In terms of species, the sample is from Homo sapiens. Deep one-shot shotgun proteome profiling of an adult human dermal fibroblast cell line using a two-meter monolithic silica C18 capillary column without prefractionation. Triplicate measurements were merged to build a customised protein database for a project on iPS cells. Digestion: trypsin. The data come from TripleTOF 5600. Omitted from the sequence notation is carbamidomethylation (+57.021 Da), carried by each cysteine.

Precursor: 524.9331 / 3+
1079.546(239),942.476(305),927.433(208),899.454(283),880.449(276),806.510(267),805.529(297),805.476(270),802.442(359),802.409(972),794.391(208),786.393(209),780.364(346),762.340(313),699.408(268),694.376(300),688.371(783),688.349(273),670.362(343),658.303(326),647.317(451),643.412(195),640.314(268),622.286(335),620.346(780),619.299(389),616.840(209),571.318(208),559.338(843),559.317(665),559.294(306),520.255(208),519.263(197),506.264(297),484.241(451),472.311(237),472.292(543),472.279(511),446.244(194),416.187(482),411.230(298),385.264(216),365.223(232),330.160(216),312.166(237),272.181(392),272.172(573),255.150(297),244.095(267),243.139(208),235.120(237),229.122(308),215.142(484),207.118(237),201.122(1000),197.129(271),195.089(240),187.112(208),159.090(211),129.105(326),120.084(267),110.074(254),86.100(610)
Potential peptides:
- EISVNDLNESSIPR (99%)
Modified residues: none; Theoretical neutral mass: 1571.7791 Da; Precursor error: -1.0 ppm; Matched intensity: 26%; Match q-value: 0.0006; Protein: Motile sperm domain-containing protein 2 (MOSPD2, Q8NHP6); Species: Homo sapiens; Precursor neutral mass: 1571.777 Da
Ion assignments:
215.142,a2
255.150,y2-NH3
272.172,y2
330.160,b3
411.230,b4-H2O
472.292,y4
519.263,prec-NH3^3
559.317,y5
658.303,b6
670.362,y6-H2O
688.371,y6
802.409,y7